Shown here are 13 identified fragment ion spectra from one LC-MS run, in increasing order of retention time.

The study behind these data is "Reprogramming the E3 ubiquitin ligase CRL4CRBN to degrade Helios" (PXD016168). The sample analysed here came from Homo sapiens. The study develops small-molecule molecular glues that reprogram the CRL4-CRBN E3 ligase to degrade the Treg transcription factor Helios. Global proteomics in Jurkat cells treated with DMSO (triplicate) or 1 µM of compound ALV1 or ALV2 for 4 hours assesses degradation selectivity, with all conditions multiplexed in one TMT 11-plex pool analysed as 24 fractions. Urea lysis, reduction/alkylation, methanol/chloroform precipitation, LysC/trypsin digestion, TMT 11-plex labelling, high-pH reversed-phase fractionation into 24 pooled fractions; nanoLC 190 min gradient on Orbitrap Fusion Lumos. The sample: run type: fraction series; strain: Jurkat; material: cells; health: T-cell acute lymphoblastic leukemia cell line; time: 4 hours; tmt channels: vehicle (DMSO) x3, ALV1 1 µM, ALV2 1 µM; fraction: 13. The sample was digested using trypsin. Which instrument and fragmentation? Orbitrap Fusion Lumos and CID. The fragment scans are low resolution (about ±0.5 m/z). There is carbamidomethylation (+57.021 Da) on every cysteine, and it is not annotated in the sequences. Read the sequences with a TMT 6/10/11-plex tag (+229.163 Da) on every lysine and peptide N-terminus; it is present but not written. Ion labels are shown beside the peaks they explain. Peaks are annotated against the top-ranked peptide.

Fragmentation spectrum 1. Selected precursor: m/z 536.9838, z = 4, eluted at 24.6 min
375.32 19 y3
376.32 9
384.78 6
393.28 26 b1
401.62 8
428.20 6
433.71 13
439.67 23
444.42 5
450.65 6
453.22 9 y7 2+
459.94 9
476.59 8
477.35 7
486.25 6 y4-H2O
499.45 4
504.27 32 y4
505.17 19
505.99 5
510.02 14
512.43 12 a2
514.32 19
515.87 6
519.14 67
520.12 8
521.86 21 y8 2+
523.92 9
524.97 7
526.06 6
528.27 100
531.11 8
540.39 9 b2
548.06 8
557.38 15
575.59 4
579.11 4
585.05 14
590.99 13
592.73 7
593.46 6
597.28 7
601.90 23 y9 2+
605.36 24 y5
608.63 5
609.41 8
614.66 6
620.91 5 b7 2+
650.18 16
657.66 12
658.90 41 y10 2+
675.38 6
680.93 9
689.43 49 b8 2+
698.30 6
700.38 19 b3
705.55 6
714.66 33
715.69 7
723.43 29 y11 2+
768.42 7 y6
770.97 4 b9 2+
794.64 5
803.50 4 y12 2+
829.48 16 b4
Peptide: YFCENCHHYTEAER 99%
Precursor error: +0.8 ppm
Share of listed intensity explained: 38%
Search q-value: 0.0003
Organism: Homo sapiens
Observed mass: 2143.906 Da
Stretches of unproven order: A12-R14

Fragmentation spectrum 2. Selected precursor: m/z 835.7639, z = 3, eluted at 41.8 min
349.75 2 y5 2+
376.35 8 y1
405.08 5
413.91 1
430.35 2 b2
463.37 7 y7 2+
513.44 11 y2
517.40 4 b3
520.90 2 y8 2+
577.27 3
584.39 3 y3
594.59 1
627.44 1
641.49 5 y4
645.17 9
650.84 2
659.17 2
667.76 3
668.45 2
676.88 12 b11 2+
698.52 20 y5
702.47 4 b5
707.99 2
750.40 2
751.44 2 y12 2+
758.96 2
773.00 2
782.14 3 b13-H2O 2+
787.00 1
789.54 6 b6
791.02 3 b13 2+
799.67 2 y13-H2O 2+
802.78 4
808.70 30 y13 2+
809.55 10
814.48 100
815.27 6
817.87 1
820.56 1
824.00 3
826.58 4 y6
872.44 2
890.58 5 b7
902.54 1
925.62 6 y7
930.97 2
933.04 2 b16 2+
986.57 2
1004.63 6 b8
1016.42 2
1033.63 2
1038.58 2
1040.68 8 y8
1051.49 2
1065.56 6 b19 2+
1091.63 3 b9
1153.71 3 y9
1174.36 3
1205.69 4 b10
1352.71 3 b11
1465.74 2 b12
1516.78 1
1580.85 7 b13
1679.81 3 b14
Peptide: SLSQGSTNSNM(ox)LDVQGGAHK 99%
Precursor error: +0.1 ppm
Share of listed intensity explained: 51%
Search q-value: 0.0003
Organism: Homo sapiens
Observed mass: 2504.270 Da
Stretches of unproven order: S1-L2, Q4-G5

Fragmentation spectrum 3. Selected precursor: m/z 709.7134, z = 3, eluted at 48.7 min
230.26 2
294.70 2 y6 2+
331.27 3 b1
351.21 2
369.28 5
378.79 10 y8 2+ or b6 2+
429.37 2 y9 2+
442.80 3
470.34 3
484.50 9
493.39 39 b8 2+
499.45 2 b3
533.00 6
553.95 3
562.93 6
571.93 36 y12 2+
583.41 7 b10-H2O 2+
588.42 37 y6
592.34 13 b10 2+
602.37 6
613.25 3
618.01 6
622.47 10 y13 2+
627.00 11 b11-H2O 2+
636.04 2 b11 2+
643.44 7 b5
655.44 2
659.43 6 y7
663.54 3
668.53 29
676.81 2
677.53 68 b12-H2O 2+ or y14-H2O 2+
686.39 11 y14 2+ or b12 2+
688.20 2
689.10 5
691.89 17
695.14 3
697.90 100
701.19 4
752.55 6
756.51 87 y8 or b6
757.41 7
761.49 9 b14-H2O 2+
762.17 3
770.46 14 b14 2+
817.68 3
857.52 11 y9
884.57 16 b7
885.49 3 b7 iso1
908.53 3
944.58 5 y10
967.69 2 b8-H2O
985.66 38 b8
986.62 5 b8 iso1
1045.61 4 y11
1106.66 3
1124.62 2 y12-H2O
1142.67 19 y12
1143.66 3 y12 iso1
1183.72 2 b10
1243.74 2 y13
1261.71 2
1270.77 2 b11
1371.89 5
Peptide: TPASGLQTPTSTPAPGSATR 99%
Precursor error: +0.6 ppm
Share of listed intensity explained: 66%
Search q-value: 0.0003
Organism: Homo sapiens
Observed mass: 2126.118 Da
Stretches of unproven order: P2-A3, S4-G5, L6-Q7, T12-P13, P15-R20

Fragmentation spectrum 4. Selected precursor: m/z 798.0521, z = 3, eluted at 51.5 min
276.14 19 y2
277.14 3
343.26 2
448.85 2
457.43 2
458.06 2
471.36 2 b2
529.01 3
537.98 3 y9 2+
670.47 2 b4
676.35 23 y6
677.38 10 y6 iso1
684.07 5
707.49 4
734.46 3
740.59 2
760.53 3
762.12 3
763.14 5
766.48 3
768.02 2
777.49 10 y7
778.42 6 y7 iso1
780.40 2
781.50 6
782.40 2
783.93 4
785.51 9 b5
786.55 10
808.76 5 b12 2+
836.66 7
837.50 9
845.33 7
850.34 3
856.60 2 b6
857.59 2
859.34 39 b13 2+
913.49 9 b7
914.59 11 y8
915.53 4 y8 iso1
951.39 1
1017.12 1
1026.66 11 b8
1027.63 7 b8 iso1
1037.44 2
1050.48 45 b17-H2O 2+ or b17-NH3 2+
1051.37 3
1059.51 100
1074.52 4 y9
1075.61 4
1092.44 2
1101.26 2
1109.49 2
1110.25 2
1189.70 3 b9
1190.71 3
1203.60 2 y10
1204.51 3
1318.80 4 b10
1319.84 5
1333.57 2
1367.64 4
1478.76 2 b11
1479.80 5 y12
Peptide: LQAQDAGIYECHTPSTDTR 99%
Precursor error: +0.7 ppm
Share of listed intensity explained: 51%
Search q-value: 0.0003
Organism: Homo sapiens
Observed mass: 2391.134 Da
Stretches of unproven order: L1-Q2, A3-Q4, P14-D17, T18-R19

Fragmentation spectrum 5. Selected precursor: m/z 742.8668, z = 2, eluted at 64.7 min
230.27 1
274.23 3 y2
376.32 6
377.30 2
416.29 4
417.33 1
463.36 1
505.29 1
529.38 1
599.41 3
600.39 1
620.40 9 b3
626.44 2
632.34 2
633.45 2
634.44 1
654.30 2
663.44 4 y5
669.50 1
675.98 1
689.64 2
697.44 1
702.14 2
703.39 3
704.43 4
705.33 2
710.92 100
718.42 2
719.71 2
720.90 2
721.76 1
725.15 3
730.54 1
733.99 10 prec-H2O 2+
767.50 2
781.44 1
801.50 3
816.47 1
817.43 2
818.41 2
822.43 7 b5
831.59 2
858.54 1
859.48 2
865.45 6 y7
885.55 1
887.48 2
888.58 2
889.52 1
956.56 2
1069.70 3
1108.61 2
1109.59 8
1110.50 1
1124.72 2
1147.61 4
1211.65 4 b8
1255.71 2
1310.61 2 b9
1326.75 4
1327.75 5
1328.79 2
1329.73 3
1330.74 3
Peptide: FQDSDM(ox)LEVR 90%
Precursor error: +0.7 ppm
Share of listed intensity explained: 17%
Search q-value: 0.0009
Organism: Homo sapiens
Observed mass: 1483.719 Da
Stretches of unproven order: F1-D3, S4-D5, M6-E8

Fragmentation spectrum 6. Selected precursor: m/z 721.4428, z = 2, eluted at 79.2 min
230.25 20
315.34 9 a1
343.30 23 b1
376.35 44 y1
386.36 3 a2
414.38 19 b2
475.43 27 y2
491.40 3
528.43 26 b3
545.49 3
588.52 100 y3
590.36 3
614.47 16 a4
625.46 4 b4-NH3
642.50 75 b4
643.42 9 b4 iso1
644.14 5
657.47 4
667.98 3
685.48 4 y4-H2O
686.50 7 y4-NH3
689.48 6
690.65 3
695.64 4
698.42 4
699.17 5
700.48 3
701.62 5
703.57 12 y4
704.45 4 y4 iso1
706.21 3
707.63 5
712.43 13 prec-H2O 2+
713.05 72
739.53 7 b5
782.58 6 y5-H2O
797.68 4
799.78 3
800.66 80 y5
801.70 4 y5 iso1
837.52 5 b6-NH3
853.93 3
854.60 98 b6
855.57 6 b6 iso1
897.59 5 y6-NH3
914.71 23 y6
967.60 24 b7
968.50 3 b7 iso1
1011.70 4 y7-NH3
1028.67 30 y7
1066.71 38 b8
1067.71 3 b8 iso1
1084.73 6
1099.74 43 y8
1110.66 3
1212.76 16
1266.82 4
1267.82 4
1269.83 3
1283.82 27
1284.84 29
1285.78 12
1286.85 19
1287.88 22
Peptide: LANNPDIVK 99%
Precursor error: +0.3 ppm
Share of listed intensity explained: 71%
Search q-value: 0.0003
Organism: Homo sapiens
Observed mass: 1440.871 Da
Stretches of unproven order: none

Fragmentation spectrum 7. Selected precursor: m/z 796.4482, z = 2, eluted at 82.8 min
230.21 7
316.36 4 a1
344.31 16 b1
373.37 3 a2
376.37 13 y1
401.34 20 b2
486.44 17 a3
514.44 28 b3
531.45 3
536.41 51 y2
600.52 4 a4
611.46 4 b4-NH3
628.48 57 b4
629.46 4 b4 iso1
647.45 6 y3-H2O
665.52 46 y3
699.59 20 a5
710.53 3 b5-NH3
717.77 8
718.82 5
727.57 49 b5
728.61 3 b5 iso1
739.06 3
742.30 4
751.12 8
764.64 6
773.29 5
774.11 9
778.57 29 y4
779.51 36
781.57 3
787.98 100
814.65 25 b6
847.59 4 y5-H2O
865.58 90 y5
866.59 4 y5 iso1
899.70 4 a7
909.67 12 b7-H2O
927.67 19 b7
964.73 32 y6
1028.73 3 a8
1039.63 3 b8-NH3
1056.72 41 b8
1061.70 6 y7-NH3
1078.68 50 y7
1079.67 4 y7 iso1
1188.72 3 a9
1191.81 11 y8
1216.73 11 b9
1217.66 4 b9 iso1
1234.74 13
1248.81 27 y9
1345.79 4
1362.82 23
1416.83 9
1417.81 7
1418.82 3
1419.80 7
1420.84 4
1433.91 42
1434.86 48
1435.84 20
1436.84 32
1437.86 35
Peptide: NGLNVSIECK 99%
Precursor error: +0.8 ppm
Share of listed intensity explained: 62%
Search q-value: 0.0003
Organism: Homo sapiens
Observed mass: 1590.882 Da
Stretches of unproven order: none

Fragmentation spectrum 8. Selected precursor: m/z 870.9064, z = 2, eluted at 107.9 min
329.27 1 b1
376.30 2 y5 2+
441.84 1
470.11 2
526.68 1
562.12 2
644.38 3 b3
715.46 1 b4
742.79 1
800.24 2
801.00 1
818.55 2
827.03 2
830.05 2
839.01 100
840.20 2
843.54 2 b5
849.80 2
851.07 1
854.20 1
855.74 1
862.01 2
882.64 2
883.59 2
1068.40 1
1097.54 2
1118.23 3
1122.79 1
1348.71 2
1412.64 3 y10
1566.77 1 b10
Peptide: VWEAQM(ox)WTCER 90%
Precursor error: +1.1 ppm
Share of listed intensity explained: 8%
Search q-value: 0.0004
Organism: Homo sapiens
Observed mass: 1739.798 Da
Stretches of unproven order: W2-E3, W7-E10

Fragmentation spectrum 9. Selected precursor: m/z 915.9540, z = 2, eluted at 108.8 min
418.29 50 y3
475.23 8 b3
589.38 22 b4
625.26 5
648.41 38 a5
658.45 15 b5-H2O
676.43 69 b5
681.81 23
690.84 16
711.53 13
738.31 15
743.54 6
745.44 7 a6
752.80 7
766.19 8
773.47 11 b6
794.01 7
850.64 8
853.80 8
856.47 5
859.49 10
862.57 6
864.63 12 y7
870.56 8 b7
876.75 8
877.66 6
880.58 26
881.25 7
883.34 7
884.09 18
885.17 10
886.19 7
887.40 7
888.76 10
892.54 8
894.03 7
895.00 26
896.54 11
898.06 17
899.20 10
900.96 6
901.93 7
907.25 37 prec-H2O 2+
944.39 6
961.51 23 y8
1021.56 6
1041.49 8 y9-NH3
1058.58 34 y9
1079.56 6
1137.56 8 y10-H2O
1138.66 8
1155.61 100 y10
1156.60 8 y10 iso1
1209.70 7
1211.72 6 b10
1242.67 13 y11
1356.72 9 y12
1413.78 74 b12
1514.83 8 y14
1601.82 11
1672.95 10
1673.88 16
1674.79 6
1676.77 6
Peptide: SGTNSPPPPFSDWGR 99%
Precursor error: +1.9 ppm
Share of listed intensity explained: 58%
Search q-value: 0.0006
Organism: Homo sapiens
Observed mass: 1829.893 Da
Stretches of unproven order: G2-T3, P9-F10, S11-D12, W13-R15

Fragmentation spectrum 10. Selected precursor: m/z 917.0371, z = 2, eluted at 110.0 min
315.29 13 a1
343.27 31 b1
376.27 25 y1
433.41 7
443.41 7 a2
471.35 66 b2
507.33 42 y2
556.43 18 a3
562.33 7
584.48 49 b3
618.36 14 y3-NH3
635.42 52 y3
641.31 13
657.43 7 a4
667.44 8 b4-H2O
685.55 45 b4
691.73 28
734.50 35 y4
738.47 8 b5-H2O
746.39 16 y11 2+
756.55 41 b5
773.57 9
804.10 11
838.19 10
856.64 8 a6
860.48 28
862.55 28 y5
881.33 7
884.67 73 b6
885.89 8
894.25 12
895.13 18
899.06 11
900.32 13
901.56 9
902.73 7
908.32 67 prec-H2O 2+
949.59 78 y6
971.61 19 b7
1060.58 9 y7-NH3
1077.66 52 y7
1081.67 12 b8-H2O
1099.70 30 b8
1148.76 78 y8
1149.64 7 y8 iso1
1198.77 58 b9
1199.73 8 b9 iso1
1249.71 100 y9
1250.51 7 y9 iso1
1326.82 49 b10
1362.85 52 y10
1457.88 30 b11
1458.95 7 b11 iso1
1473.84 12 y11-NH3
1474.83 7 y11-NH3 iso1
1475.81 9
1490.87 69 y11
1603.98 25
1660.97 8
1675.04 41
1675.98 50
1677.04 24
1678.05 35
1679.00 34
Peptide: LQLTAQSQVQMK 99%
Precursor error: +0.1 ppm
Share of listed intensity explained: 76%
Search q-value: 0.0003
Organism: Homo sapiens
Observed mass: 1832.060 Da
Stretches of unproven order: none

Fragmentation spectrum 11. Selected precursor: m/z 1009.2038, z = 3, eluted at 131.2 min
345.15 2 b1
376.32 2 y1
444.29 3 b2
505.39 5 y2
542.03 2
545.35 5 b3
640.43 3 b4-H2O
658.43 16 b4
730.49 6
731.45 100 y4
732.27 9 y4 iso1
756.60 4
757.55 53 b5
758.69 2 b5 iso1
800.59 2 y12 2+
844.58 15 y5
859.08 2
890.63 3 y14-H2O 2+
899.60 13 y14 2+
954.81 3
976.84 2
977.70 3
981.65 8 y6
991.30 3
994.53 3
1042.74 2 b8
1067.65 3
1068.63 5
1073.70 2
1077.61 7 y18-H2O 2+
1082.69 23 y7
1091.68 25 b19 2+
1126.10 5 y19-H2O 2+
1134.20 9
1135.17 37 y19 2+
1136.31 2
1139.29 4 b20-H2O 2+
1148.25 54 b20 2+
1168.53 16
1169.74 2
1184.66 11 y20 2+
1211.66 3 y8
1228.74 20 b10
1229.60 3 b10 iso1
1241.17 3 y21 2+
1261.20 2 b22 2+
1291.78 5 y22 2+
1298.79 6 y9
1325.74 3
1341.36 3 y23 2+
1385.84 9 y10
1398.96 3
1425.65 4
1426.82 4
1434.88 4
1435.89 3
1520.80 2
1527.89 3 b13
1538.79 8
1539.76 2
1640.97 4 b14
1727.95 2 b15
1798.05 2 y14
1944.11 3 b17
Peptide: DVTIVPSTGEPTTLSSETHIPEEK 99%
Precursor error: -0.4 ppm
Share of listed intensity explained: 82%
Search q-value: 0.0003
Organism: Homo sapiens
Observed mass: 3024.590 Da
Stretches of unproven order: P6-T8, G9-E10, P11-T12, P21-E22

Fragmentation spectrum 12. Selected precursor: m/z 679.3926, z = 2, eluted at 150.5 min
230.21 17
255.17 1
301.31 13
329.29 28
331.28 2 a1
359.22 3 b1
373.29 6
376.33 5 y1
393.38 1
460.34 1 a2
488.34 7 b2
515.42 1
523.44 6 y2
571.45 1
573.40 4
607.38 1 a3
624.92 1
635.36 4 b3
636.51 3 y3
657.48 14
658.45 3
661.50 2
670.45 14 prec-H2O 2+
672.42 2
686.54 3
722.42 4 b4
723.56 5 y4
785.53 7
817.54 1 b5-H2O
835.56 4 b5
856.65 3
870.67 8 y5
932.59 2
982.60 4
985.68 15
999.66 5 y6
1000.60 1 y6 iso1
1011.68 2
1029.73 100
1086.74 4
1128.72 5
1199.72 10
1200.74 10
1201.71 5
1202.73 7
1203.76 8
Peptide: EEFSLFK 99%
Precursor error: +0.8 ppm
Share of listed intensity explained: 21%
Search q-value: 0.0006
Organism: Homo sapiens
Observed mass: 1356.771 Da
Stretches of unproven order: none

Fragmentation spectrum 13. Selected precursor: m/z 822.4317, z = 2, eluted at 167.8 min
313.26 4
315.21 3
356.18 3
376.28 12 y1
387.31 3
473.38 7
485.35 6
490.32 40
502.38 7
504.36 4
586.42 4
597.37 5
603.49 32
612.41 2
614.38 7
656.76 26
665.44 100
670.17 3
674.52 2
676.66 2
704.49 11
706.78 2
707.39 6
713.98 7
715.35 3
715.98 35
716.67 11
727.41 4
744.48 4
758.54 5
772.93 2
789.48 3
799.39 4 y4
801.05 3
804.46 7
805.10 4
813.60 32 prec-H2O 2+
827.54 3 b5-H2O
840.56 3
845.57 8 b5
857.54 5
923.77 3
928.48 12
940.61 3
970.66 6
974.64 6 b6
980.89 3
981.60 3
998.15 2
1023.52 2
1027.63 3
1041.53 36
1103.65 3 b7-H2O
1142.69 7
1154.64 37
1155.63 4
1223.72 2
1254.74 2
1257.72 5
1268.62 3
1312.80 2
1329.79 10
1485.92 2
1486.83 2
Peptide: QMLQDEM(ox)FK 90%
Precursor error: +1.5 ppm
Share of listed intensity explained: 11%
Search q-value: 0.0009
Organism: Homo sapiens
Observed mass: 1642.849 Da
Stretches of unproven order: Q1-D5, M7-F8